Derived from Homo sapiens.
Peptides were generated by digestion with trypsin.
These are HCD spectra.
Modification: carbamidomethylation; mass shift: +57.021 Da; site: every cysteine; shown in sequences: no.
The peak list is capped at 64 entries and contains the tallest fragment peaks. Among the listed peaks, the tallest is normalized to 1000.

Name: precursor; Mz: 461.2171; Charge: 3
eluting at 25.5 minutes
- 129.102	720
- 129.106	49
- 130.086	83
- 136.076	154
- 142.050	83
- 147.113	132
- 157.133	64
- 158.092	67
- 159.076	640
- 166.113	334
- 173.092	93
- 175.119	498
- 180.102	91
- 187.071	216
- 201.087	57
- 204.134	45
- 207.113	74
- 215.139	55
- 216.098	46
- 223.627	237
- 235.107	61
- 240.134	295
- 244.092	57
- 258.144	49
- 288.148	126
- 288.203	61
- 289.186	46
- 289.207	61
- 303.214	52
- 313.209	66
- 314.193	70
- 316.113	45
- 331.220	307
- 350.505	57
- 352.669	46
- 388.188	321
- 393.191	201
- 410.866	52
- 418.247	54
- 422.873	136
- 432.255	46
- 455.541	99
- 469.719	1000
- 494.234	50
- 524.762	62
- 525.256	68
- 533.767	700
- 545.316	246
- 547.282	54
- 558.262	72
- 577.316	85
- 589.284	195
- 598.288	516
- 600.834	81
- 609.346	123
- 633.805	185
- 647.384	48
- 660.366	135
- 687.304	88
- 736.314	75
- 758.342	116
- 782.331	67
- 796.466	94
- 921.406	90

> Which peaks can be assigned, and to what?
| m/z | ion |
|---|---|
| 175.119 | y1 |
| 331.220 | y2 |
| 166.113 | y2^2 |
| 223.627 | y3^2 |
| 288.148 | y4^2 |
| 352.669 | y5^2 |
| 388.188 | y6^2 |
| 469.719 | y7^2 |
| 533.767 | y8^2 |
| 598.288 | y9^2 |
| 633.805 | y10^2 |
| 422.873 | y10^3 |
| 187.071 | b2 |
| 316.113 | b3 |
| 158.092 | y1-17 |
| 313.209 | y2-18 |
| 314.193 | y2-17 |
| 558.262 | y4-17 |
| 687.304 | y5-17 |
| 758.342 | y6-17 |
| 921.406 | y7-17 |
| 524.762 | y8-18^2 |
| 525.256 | y8-17^2 |
| 589.284 | y9-18^2 |
| 159.076 | a2 |
| 455.541 | precursor-17^3 |
| 173.092 | internal-AE-28 |
| 201.087 | internal-AE |
| 207.113 | internal-YA-28 |
| 235.107 | internal-YA |
| 240.134 | internal-EK-18 |
| 258.144 | internal-EK |
| 136.076 | immonium Y |

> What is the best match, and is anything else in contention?
N(deam)AEKYAEEDRR
Conf.: 99%
Runners-up: none